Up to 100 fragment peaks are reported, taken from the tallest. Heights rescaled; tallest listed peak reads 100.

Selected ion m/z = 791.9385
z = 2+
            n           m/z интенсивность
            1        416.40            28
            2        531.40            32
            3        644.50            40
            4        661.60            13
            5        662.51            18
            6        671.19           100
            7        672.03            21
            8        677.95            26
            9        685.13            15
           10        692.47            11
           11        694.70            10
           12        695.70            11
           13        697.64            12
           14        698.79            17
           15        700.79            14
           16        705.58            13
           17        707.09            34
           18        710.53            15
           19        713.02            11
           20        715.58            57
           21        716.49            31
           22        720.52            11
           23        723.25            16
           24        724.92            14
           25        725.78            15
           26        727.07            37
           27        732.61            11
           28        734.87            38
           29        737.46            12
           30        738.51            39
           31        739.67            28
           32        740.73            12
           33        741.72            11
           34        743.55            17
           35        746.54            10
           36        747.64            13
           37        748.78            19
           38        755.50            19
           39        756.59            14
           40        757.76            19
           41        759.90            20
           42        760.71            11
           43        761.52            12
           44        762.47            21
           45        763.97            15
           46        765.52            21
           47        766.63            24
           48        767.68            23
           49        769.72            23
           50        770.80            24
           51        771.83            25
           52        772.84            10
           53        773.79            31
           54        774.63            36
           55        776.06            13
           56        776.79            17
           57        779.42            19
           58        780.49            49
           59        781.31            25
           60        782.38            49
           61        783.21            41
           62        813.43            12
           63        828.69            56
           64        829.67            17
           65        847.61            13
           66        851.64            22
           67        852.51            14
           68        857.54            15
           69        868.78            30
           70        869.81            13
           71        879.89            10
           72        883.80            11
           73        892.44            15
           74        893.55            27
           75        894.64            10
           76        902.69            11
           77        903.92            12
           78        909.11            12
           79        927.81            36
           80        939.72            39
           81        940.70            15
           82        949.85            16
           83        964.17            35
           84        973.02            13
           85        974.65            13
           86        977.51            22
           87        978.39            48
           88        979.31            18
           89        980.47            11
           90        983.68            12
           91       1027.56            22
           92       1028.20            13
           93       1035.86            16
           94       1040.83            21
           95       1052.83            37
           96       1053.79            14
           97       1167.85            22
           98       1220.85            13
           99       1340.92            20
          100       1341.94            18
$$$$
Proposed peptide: LGNEELVLAIDPATK
Chance of being right: 0.99
Also possible: nothing close
PTMs: none; Formula: C70H119N17O24; Theoretical neutral mass: 1581.8614 Da; Mass error: +0.7 ppm; Cleavages seen: 8 of 14; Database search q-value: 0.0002; Observed mass: 1581.862 Da
Explained peaks: {"715.58": "y7", "828.69": "y8", "644.50": "y6", "939.72": "b9", "738.51": "b7-NH3", "1052.83": "b10", "927.81": "y9", "707.09": "y13++", "531.40": "y5", "716.49": "y7 iso1", "416.40": "y4", "851.64": "b8-NH3", "1167.85": "b11", "1040.83": "y10", "755.50": "b7", "829.67": "y8 iso1", "940.70": "b9 iso1", "852.51": "b8-NH3 iso1", "1053.79": "b10 iso1"}

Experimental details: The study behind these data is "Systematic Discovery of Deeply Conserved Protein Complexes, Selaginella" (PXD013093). Material from Selaginella moellendorffii was analysed. Recorded for this sample: run type: fraction series; material: green tissue; extract: native protein extract, size exclusion chromatography; fraction: SEC fraction 06. Digestion protease: trypsin. Data were collected on Orbitrap Fusion Lumos. Low-resolution MS/MS; allow 0.5 m/z on fragment masses.